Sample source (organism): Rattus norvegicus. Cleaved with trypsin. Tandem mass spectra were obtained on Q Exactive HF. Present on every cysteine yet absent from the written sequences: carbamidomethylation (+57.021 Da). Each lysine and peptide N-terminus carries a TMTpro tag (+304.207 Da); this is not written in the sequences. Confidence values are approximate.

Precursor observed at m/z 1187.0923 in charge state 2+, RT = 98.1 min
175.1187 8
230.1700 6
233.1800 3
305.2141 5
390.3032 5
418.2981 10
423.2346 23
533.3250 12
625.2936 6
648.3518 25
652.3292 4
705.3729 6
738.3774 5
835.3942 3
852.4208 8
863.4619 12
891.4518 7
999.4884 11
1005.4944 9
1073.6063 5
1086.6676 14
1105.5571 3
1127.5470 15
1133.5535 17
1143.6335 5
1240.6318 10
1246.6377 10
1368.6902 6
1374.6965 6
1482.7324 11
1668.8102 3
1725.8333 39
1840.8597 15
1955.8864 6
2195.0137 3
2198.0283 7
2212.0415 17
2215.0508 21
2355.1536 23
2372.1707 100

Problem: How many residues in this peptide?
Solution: Peptide length = 17 residues.

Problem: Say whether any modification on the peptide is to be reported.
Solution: No modifications to list.

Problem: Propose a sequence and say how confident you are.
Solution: LDDGWNQIQFNLSDFTR
Probability: 99%

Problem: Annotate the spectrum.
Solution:
y14+: 1725.8333
b3+: 648.3518
y3+: 423.2346
b7+: 1133.5535
y9+: 1127.5470
y15+: 1840.8597
b2+: 533.3250
a5+: 863.4619
y12+: 1482.7324
y8+: 999.4884
b1+: 418.2981
b8+: 1246.6377
y10+: 1240.6318
b6+: 1005.4944
y1+: 175.1187
y7+: 852.4208
b5+: 891.4518
y11+: 1368.6902
b9+: 1374.6965
y16+: 1955.8864
b4+: 705.3729
y5+: 625.2936
intact tag: 305.2141
a1+: 390.3032
y6+: 738.3774
a7+: 1105.5571
y13+: 1668.8102
y7-NH3+: 835.3942

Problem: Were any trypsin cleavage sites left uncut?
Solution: None.